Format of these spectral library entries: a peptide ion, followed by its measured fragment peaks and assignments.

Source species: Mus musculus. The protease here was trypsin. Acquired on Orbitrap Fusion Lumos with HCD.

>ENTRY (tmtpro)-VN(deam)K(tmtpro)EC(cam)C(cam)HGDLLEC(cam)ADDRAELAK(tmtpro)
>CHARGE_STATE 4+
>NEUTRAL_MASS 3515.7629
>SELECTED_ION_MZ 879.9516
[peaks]
104.424 4, 107.768 5
110.071 10 <imm H>, 113.880 4
118.336 4, 144.211 5
158.964 7, 161.270 5
176.159 7, 178.254 11
178.263 59, 188.685 5
205.391 6, 230.171 47
232.177 13, 233.181 15
261.825 6, 293.193 8
305.214 28 <tag ion>, 323.226 7
376.289 15 <a1>, 388.290 11
399.381 7, 404.284 23 <b1>
451.322 32 <y1>, 496.317 43 <y6²⁺>
519.309 41 <b2>, 522.358 23 <y2>
540.834 8 <b4²⁺>, 553.829 93 <y7²⁺>
573.743 7, 635.442 17 <y3>
649.918 7, 686.871 8
700.860 14 <b6²⁺>, 726.877 12 <y10²⁺>
755.396 17, 769.392 21 <b7²⁺>
831.486 14, 833.497 10
834.496 11, 835.516 12 <y5>
855.418 59 <b9²⁺>, 904.483 22 <y13²⁺>
904.983 26 <y13²⁺+i>, 946.514 18
949.525 26, 955.495 8
968.494 17 <b11²⁺>, 990.504 26 <y15²⁺>
991.625 11 <y6>, 1033.022 11 <b12²⁺>
1038.834 12, 1059.026 8 <y16²⁺>
1059.536 14 <y16²⁺+i>, 1071.866 14
1090.210 10, 1113.883 19
1115.209 20, 1119.551 30
1119.885 100, 1206.063 19 <b15²⁺>
1554.738 10, 1556.732 10
1590.748 14, 1592.760 10
1598.757 18, 1613.756 16
1615.761 9, 1617.254 9
1647.809 9
$$$$
Est. probability: 0.99

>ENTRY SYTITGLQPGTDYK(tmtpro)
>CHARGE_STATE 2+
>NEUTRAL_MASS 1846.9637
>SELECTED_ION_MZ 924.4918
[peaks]
101.071 1 <imm Q>, 102.725 1
109.391 1, 136.076 3 <imm Y>
143.118 2, 159.076 1
175.156 1, 178.260 6
182.081 2, 187.144 3
197.128 1, 209.092 1
215.139 5, 223.108 8 <a2>
230.171 10, 232.177 3
242.150 2, 247.108 1
248.194 1, 251.103 9 <b2>
254.150 2 <ITG-H2O internal>, 272.161 6 <ITG internal>
279.134 7, 298.177 2 <TIT-H2O internal>
299.171 1 <GLQ internal>, 304.231 2
305.215 17 <tag ion>, 306.146 1
316.187 2 <TIT internal>, 319.165 1
324.156 1 <a3>, 334.140 18 <b3-H2O>
341.183 1, 352.151 10 <b3>
355.198 3, 357.251 2
371.156 2 <PGTD internal>, 373.151 1
373.209 1 <TITG internal>, 388.289 2
390.166 1, 390.304 30
391.162 2, 400.220 3 <TGLQ internal>
402.203 2, 418.299 83
419.229 2, 424.219 2
429.213 1, 435.189 2
445.171 1, 447.225 5 <b4-H2O>
451.321 14 <y1>, 456.188 1
468.282 2, 474.198 5
483.764 1, 489.373 5
492.210 2, 492.770 5
504.246 1, 516.378 1
517.368 56, 522.206 1
530.263 2, 547.794 4 <y7-H2O²⁺>
548.273 2 <b5-H2O>, 548.373 2
569.272 2, 577.301 1
587.283 6, 593.245 2
602.421 1, 605.293 5 <b6-H2O>
614.384 21 <y2>, 618.416 16
623.305 2 <b6>, 646.411 100
680.328 2, 690.383 2
700.367 2, 708.395 1
718.381 2 <b7-H2O>, 729.412 6 <y3>
743.462 2, 755.373 2
761.474 2, 828.416 1
830.463 3 <y4>, 887.480 7 <y5>
906.528 3, 966.523 5 <y6-H2O>
983.536 2, 984.534 62 <y6>
1094.579 5 <y7-H2O>, 1095.564 9 <y7-NH3>
1112.584 2 <y7>, 1225.675 1 <y8>
1282.699 3 <y9>, 1383.746 2 <y10>
$$$$
Est. probability: 0.99

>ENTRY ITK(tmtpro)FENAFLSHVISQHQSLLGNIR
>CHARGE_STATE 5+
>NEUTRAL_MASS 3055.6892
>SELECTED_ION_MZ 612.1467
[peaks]
101.071 5 <imm Q>, 102.055 7 <imm E>
110.071 70 <imm H>, 120.081 100 <imm F>
142.123 16, 152.107 5
158.093 12 <y1-NH3>, 175.119 14 <y1>
178.261 6, 186.087 8 <NA internal>
187.144 27 <a2>, 194.648 8
197.129 28 <b2-H2O>, 209.140 8 <HV-CO internal>
215.139 17 <b2>, 221.085 5
225.099 19 <SH internal>, 226.083 7 <EN-H2O internal>
230.171 10, 233.165 5
237.135 8 <HV internal>, 239.095 8
244.093 8 <EN internal>, 249.124 15 <FE-CO internal>
266.125 7 <QH internal>, 276.696 18
277.119 16 <FE internal>, 297.120 6 <ENA-H2O internal>
299.062 8, 301.059 6
305.215 58 <tag ion>, 315.130 7 <ENA internal>
315.220 13 <b3-H2O²⁺>, 320.172 4 <LSH-H2O internal>
323.225 18, 324.167 19 <SHV internal>
333.156 11 <NAF internal>, 338.183 8 <LSH internal>
355.071 31, 357.068 44
388.289 76, 391.162 6 <FEN internal>
405.315 11, 417.036 6
418.299 4, 437.252 13 <LSHV internal>
441.763 6 <y8-H2O²⁺>, 444.258 5
447.755 5, 451.321 9
458.256 6, 459.268 34 <y4>
461.305 11, 462.199 5 <FENA internal>
501.779 6, 514.799 5
516.348 29 <TK(tmtpro)-H2O internal>, 519.298 14 <b6²⁺>
534.358 32 <TK(tmtpro) internal>, 544.344 6
552.384 9 <K(tmtpro)F-CO internal>, 562.354 10
572.353 32 <y5>, 579.838 8
580.381 13 <K(tmtpro)F internal>, 584.321 6
618.419 6, 626.842 8 <y11²⁺>
629.432 4 <b3-H2O>, 647.443 18 <b3>
674.379 5 <y12-H2O²⁺>, 677.489 4
681.429 9 <TK(tmtpro)F internal>, 683.386 12 <y12²⁺>
685.437 23 <y6>, 709.424 12 <K(tmtpro)FE internal>
732.921 10 <y13²⁺>, 772.469 86 <y7>
801.449 11 <y14²⁺>, 810.472 7 <TK(tmtpro)FE internal>
836.458 7 <y15-NH3²⁺>, 838.021 4
840.028 6, 840.522 16
841.021 31, 844.965 17 <y15²⁺>
882.517 5 <y8-H2O>, 883.504 13 <y8-NH3>
894.499 6 <b13-NH3²⁺>, 900.529 46 <y8>
902.009 9, 975.042 6 <y17²⁺>
975.542 9 <y17²⁺+i>, 1037.587 20
1165.648 7 <y10>, 1235.654 5 <y11-NH3>
1252.679 24 <y11>, 1365.763 21 <y12>
1464.834 6 <y13>, 1526.917 5
$$$$
Est. probability: 0.99

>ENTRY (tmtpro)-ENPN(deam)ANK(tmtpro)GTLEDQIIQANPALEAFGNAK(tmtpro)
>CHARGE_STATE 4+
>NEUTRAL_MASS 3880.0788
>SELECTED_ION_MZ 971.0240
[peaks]
101.071 4 <imm Q>, 120.081 8 <imm F>
141.102 9 <PA-CO internal>, 169.097 27 <PA internal>
178.260 29, 200.103 6 <QA internal>
212.103 10 <NP internal>, 230.171 13
232.177 4, 242.150 12 <QI internal>
243.134 15 <LE internal>, 244.093 4 <DQ internal>
266.113 6, 282.182 17 <PAL internal>
283.140 10 <ANP internal>, 296.135 6
297.119 4, 305.215 13 <tag ion>
314.146 11 <QAN internal>, 314.171 7 <ALE internal>
373.135 5 <EDQ internal>, 380.694 5
383.229 6, 388.287 11
411.223 20 <PALE internal>, 416.212 5
434.257 20 <b1>, 451.320 61 <y1>
459.926 4, 482.264 8 <PALEA internal>
486.221 5 <LEDQ internal>, 506.612 4
512.614 4, 522.357 61 <y2>
544.305 6, 544.637 8
548.300 37 <b2>, 587.651 4
636.400 14 <y3>, 637.384 20
676.394 11 <y4-NH3>, 689.385 26 <b7²⁺>
693.421 45 <y4>, 694.406 64
706.044 6, 712.047 15
717.897 8 <b8²⁺>, 718.392 9 <y11²⁺>
759.413 6 <b9-H2O²⁺>, 759.909 10 <b9-NH3²⁺>
760.379 29 <b4>, 768.419 22 <b9²⁺>
810.437 5, 816.108 5
816.443 24 <b10-NH3²⁺>, 823.469 7 <y5-NH3>
824.962 23 <b10²⁺>, 825.457 29 <b10²⁺+i>
831.415 11 <b5>, 840.489 29 <y5>
841.476 40, 886.472 4
889.482 14 <b11²⁺>, 889.980 25 <b11²⁺+i>
904.478 4, 904.810 11
911.527 14 <y6>, 912.514 26
937.988 5 <b12-H2O²⁺>, 945.458 5 <b6>
946.438 8, 946.997 30 <b12²⁺>
955.511 6, 997.025 12
1002.018 5 <b13-H2O²⁺>, 1002.513 10 <b13-NH3²⁺>
1011.025 67 <b13²⁺>, 1011.523 100 <b13²⁺+i>
1023.547 5 <y7-NH3>, 1040.567 9 <y7>
1041.556 17, 1053.567 9
1054.069 17, 1058.565 6 <b14-H2O²⁺>
1059.057 12 <b14-NH3²⁺>, 1067.066 4
1067.567 57 <b14²⁺>, 1115.607 9
1124.109 30 <b15²⁺>, 1124.608 55 <b15²⁺+i>
1132.629 7, 1154.642 8
1188.141 15 <b16²⁺>, 1188.637 24 <b16²⁺+i>
1223.659 8 <b17²⁺>, 1224.155 15 <y20²⁺>
1272.170 4 <b18-NH3²⁺>, 1280.677 13 <b18²⁺>
1281.176 28 <b18²⁺+i>, 1322.730 11
$$$$
Est. probability: 0.95